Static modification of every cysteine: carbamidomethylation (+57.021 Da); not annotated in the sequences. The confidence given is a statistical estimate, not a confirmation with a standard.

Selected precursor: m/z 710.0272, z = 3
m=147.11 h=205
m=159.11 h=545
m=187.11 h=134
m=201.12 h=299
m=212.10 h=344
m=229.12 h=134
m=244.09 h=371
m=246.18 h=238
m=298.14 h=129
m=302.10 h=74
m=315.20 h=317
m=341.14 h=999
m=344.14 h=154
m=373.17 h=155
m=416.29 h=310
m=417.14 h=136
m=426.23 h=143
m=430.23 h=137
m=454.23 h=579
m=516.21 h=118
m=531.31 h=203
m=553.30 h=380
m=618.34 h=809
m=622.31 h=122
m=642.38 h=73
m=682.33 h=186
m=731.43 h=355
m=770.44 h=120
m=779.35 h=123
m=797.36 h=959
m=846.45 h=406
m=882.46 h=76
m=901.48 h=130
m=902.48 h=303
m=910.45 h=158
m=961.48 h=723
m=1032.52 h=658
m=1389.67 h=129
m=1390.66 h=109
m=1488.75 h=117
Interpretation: SVPNEIVEDIADDISDGIVK
Confidence: 99%
Also possible: none
Modified residues: none | Formula: C91H150N22O36 | Theoretical neutral mass: 2127.0583 Da | Mass error: +0.7 ppm | Backbone bonds with an ion: 12 of 19 | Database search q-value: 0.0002 | Protein: peptidylprolyl isomerase (MEDL_14787, A0A8S3QSY8) | Residues: 115-134 | Organism: Mytilus edulis | Observed mass: 2127.060 Da
Interpreted peaks: {"y1": 147.11, "a2": 159.11, "b2": 187.11, "int. IS": 201.12, "int. PN": 212.10, "int. VE": 229.12, "int. NE": 244.09, "y2": 246.18, "int. ADD": 302.10, "int. PNE": 341.14, "int. VED": 344.14, "int. ISDG": 373.17, "y4": 416.29, "int. PNEI": 454.23, "y5": 531.31, "int. PNEIV": 553.30, "y6": 618.34, "b6-H2O": 622.31, "int. PNEIVE": 682.33, "y7": 731.43, "y8": 846.45, "y9": 961.48, "y10": 1032.52, "y13": 1389.67, "y14": 1488.75}

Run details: Sample source (organism): Mytilus edulis. Experimental condition: material: digestive gland mitochondria; extract: phosphoprotein enrichment; treatment: hypoxia-reoxygenation (10 min anoxia, 15 min reoxygenation). Cleavage enzyme: trypsin. The mass spectrometer used for acquisition was Q Exactive.